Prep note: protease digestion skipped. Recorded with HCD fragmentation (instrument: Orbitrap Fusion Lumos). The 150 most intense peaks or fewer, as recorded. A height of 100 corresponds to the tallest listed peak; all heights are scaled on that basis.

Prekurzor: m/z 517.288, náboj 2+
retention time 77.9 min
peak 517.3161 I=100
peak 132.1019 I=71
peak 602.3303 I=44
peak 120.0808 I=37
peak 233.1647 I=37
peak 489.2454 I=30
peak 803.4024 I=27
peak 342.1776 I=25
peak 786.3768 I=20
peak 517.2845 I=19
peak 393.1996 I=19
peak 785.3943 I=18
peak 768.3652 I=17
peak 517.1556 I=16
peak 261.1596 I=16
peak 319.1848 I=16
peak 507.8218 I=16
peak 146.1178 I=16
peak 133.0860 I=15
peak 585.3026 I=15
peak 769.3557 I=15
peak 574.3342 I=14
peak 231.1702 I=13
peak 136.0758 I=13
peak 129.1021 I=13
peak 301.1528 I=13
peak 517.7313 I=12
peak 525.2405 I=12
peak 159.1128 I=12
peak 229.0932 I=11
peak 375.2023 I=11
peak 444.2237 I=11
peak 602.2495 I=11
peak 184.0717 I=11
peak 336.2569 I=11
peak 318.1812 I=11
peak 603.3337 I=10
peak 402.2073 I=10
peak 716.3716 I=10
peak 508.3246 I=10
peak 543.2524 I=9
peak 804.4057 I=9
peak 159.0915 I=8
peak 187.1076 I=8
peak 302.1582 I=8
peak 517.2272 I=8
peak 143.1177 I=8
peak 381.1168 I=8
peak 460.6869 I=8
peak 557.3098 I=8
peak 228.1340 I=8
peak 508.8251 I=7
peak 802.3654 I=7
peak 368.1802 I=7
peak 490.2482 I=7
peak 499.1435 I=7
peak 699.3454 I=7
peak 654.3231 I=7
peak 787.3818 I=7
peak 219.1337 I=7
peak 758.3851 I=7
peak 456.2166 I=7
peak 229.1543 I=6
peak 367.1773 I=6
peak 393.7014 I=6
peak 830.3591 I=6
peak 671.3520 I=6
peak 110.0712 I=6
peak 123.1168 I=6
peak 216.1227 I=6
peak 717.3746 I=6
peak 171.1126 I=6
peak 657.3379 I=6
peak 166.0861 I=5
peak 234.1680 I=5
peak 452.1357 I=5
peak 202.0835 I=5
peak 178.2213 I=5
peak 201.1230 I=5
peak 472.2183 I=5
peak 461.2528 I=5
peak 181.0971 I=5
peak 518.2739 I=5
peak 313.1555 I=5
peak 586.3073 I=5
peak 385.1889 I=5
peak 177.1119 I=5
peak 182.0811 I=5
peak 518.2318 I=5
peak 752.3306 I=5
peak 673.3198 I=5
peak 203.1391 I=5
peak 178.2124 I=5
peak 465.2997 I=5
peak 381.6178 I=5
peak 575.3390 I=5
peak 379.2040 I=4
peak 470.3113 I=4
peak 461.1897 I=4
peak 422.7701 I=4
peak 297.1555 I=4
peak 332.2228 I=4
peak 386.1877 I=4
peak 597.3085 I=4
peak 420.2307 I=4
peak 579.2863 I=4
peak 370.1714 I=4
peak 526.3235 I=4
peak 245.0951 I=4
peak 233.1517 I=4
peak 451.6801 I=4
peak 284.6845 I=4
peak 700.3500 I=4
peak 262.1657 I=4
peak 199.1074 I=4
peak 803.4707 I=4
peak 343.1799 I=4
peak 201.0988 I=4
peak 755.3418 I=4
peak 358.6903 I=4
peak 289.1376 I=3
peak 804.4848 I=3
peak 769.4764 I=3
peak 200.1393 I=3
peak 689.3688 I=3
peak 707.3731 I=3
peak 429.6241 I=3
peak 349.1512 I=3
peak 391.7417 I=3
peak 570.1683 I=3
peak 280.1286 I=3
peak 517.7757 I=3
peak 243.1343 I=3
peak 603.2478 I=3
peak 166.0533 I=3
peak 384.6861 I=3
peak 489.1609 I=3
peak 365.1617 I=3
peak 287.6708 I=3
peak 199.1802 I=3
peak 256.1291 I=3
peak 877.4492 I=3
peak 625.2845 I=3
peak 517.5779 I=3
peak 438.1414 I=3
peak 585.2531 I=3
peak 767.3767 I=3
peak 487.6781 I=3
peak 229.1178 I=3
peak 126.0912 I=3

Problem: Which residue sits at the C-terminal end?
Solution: The residue is leucine or isoleucine (L/I).

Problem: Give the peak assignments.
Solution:
132.1019 → y1
602.3303 → b5
120.0808 → immonium F
233.1647 → a2
489.2454 → b4
803.4024 → b7
342.1776 → int INN
786.3768 → b7-NH3
517.2845 → parent++
785.3943 → b7-H2O
261.1596 → b2
585.3026 → b5-NH3
574.3342 → a5
231.1702 → y2
301.1528 → int NSV
375.2023 → b3
603.3337 → b5 13C
716.3716 → b6
804.4057 → b7 13C
490.2482 → b4 13C
699.3454 → b6-NH3
787.3818 → b7-NH3 13C
456.2166 → int NNIN
717.3746 → b6 13C
234.1680 → a2 13C
472.2183 → b4-NH3
461.2528 → a4
586.3073 → b5-NH3 13C
575.3390 → a5 13C
700.3500 → b6-NH3 13C
262.1657 → b2 13C
343.1799 → int INN 13C

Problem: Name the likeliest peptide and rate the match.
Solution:
* FINNINSVL (99%)